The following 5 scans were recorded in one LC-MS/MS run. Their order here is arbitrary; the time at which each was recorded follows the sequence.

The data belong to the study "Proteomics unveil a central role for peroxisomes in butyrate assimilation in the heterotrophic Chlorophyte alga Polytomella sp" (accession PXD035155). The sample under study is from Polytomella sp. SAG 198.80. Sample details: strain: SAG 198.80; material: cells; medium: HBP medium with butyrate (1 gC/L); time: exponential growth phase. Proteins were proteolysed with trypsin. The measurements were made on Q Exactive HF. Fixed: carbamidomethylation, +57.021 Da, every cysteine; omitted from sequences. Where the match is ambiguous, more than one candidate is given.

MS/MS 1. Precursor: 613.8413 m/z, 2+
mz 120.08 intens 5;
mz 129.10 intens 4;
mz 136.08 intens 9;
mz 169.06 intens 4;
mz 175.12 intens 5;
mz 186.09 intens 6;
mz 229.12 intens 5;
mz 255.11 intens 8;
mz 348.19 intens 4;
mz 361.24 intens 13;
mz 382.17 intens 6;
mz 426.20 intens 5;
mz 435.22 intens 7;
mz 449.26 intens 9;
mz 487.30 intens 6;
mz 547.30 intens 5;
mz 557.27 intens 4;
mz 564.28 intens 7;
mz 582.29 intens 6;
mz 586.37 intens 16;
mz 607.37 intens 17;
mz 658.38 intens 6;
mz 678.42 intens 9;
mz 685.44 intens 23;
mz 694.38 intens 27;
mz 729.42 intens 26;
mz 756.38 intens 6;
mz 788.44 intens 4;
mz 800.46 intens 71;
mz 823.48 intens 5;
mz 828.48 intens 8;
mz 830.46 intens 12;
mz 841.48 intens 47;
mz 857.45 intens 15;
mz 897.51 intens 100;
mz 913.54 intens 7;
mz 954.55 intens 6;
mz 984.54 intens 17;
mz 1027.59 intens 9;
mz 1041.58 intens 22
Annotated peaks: y3 at 361.24, y5 at 607.37, y6 at 678.42, y7 at 841.48, y8 at 954.55, y9 at 1041.58, b2 at 186.09, y1-H2O at 129.10, y7-H2O at 823.48, b2-NH3 at 169.06, b3-H2O at 255.11, int(IYA) at 348.19, int(YAF) at 382.17, int(SIYA) at 435.22, imm(F) at 120.08, imm(Y) at 136.08
ID: GQSIYAFVTLK [99%]
Eluted at 40.5 min

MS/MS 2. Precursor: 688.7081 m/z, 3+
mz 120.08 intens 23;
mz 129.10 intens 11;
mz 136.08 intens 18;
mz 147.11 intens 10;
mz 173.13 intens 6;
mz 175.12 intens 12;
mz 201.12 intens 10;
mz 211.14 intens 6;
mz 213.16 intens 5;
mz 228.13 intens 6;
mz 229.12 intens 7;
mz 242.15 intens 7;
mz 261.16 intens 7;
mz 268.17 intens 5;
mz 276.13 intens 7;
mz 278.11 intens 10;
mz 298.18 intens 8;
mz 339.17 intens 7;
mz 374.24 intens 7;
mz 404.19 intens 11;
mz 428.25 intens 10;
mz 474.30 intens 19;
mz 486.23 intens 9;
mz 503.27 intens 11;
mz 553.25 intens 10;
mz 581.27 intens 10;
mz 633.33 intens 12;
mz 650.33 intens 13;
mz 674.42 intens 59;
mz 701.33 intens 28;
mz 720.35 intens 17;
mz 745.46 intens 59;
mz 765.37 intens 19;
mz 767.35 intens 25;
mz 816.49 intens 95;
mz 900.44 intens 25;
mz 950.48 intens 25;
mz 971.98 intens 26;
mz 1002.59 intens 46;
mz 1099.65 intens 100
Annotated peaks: y1 at 175.12, y4 at 474.30, y6 at 674.42, y7 at 745.46, y8 at 816.49, y10 at 1002.59, y11 at 1099.65, b2 at 276.13, b3 at 404.19, b4 at 503.27, b5 at 650.33, b4-NH3 at 486.23, int(TV-CO) at 173.13, int(TV) at 201.12, int(VL) at 213.16, int(QV) at 228.13, int(VAA) at 242.15, imm(F) at 120.08
ID: FQQVFVSEPSVAATVSVLR [99%]
Eluted at 48.0 min

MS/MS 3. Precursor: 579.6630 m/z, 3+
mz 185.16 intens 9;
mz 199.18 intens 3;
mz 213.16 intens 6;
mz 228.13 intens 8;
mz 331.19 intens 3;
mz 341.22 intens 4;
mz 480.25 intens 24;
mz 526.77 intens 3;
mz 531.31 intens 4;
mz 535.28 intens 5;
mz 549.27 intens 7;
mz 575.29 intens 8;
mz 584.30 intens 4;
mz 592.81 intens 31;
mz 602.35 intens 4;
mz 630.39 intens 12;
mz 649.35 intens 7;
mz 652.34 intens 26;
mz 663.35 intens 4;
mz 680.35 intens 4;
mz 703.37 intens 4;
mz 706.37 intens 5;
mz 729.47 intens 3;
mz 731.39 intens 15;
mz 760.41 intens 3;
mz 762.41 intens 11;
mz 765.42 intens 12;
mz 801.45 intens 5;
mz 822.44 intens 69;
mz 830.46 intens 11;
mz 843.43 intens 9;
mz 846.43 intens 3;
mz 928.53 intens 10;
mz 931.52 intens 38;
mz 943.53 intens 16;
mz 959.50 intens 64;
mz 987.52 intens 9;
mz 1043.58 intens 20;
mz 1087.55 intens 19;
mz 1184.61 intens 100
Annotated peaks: y6 at 652.34, y7 at 765.42, y8 at 822.44, y9 at 959.50, y9 2+ at 480.25, y10 at 1087.55, y11 at 1184.61, y11 2+ at 592.81, y12 2+ at 649.35, y13 2+ at 706.37, b2 at 213.16, y10-H2O 2+ at 535.28, y11-NH3 2+ at 584.30, a2 at 185.16, int(LN) at 228.13, int(LLN) at 341.22
ID: VLLNLPQHGIGGIYSR [99%]
Eluted at 34.4 min

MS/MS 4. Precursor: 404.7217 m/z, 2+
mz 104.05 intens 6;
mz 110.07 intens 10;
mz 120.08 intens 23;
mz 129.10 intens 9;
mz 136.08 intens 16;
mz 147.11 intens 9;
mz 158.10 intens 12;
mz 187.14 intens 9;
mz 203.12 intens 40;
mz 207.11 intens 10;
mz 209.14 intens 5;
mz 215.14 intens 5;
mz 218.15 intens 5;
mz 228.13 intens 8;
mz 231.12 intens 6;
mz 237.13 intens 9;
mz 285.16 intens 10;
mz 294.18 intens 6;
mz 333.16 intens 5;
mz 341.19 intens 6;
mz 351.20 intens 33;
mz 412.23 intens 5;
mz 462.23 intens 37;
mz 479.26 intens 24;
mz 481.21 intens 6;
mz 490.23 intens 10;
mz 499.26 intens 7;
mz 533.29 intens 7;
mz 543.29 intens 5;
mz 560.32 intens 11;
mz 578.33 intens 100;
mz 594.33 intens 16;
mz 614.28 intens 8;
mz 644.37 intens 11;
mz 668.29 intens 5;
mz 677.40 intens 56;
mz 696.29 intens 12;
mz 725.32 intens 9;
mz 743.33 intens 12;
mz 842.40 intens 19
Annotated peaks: y1 at 147.11, y2 at 294.18, y3 at 351.20, y4 at 479.26, y5 at 578.33, y6 at 677.40, b2 at 231.12, y1-H2O at 129.10, y4-NH3 at 462.23, a2 at 203.12, int(VQ) at 228.13, int(VQG) at 285.16, int(QGF) at 333.16, imm(M) at 104.05, imm(F) at 120.08
ID: MVVQGFK [99%]
Eluted at 16.3 min

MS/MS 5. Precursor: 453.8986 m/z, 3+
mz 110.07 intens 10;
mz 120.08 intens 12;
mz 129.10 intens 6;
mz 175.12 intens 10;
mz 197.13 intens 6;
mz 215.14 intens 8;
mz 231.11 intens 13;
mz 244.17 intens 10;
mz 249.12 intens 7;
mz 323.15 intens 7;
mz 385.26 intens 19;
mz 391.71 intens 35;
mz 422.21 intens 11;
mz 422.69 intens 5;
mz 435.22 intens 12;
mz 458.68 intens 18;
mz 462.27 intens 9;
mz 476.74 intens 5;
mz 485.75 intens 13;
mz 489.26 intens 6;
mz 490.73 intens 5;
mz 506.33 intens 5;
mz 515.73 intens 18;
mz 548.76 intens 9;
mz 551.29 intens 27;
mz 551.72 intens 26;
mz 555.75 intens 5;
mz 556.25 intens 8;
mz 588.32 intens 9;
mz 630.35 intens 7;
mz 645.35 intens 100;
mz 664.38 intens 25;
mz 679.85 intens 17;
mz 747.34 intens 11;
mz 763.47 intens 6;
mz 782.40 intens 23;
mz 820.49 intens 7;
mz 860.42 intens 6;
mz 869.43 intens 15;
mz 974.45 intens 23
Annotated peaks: y1 at 175.12, y3 at 489.26, y4 at 588.32, y5 at 645.35, y6 at 782.40, y6 2+ at 391.71, y7 at 869.43, y7 2+ at 435.22, y8 2+ at 485.75, y8-H2O 2+ at 476.74, a2 at 249.12, int(LT-H2O) at 197.13, int(LT) at 215.14, int(HGVQ) at 422.21, imm(H) at 110.07, imm(F) at 120.08
ID: EFLTSHGVQWR [99%]
Eluted at 24.6 min